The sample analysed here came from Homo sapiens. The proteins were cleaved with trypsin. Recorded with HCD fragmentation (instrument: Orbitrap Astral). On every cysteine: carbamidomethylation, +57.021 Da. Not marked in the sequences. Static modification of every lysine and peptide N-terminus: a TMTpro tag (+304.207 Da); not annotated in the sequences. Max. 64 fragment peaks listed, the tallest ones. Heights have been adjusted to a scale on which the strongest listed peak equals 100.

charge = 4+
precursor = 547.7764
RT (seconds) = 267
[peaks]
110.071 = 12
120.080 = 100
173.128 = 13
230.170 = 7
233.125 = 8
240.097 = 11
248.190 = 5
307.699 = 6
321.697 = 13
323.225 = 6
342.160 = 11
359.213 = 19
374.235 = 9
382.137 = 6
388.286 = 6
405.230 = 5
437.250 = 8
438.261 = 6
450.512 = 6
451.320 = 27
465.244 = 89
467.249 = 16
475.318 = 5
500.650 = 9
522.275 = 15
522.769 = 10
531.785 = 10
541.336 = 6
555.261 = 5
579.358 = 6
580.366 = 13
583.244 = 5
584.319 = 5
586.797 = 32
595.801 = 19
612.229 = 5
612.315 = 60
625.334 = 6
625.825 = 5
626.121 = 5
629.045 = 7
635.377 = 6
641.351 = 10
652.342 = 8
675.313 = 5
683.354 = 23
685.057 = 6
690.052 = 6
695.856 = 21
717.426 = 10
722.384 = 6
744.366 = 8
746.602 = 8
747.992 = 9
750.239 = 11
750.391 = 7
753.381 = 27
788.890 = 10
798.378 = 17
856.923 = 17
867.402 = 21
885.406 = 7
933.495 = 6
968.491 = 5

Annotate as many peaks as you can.
| m/z | ion |
|---|---|
| 120.080 | imm. F |
| 465.244 | b1 |
| 612.315 | b2 |
| 586.797 | y7-H2O 2+ |
| 753.381 | y10 2+ |
| 451.320 | y1 |
| 683.354 | b3 |
| 695.856 | y9 2+ |
| 867.402 | b5-H2O |
| 595.801 | y7 2+ |
| 359.213 | y3 2+ |
| 798.378 | b4 |
| 467.249 | y5 2+ |
| 522.275 | y6-H2O 2+ |
| 580.366 | y2 |
| 110.071 | imm. H |
| 788.890 | y11 2+ |
| 522.769 | y6-NH3 2+ |
| 717.426 | y3 |
| 437.250 | a1 |
| 652.342 | y8 2+ |
| 744.366 | y10-H2O 2+ |
| 885.406 | b5 |
| 382.137 | internal N[Deamidated]HE |
| 933.495 | y5 |
| 584.319 | a2 |

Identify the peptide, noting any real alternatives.
CFADSLEQTN[Deamidated]HEK
Est. probability: 95%